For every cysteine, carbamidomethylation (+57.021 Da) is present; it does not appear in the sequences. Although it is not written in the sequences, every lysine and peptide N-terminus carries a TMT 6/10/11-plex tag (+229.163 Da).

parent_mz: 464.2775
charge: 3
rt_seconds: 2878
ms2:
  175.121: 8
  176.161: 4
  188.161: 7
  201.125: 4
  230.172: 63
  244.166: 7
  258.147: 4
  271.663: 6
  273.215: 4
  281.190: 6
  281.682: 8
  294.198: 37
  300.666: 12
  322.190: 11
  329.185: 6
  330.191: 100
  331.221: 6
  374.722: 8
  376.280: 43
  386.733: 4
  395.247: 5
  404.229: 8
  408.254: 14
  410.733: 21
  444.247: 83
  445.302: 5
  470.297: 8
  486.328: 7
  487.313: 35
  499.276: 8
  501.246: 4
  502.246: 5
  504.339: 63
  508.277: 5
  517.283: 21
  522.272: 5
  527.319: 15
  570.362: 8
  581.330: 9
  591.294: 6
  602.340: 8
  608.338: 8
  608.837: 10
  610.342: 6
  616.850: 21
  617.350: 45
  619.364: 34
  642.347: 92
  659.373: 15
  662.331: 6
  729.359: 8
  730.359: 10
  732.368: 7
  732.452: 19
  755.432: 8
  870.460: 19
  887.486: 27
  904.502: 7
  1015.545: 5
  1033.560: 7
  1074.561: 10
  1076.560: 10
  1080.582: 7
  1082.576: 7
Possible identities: {"TRGDIDQK": 0.99}
Elemental formula: C53[13C]8H105N15[15N]2O19
Mass error: +9.0 ppm
Share of listed intensity explained: 63%
Bonds covered: 6 of 7
Source protein: 4Fe-4S ferredoxin iron-sulfur binding domain protein (Dhaf_2122, B8FS20)
Location: 111-118
Protein's organism: Desulfitobacterium hafniense
Ion assignments: cleaved tag (230.172); b2^2 (244.166); b4^2 (330.191); b1 (331.221); y1 (376.280); b5^2 (386.733); b6^2 (444.247); b2-NH3 (470.297); y2-H2O (486.328); y2-NH3 (487.313); b7-H2O^2 (499.276); y2 (504.339); b7^2 (508.277); b3-NH3 (527.319); y3-NH3 (602.340); y3 (619.364); b4-NH3 (642.347); b4 (659.373); y4 (732.452); b5-NH3 (755.432); b6-NH3 (870.460); b6 (887.486); y6 (904.502); b7 (1015.545)

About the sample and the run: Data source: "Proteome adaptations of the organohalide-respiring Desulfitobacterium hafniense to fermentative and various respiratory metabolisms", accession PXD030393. This one is from Desulfitobacterium hafniense DCB-2. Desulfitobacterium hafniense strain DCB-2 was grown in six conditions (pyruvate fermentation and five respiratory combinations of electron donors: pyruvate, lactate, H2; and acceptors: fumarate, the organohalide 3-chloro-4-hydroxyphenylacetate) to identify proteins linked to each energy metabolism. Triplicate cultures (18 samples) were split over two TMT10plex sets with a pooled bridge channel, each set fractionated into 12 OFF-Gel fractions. Sample conditions: strain: DCB-2; material: cells; extract: OFF-Gel peptide fraction; fraction: 07. Peptides were generated by digestion with trypsin. Data were collected with HCD fragmentation on Orbitrap Fusion Lumos.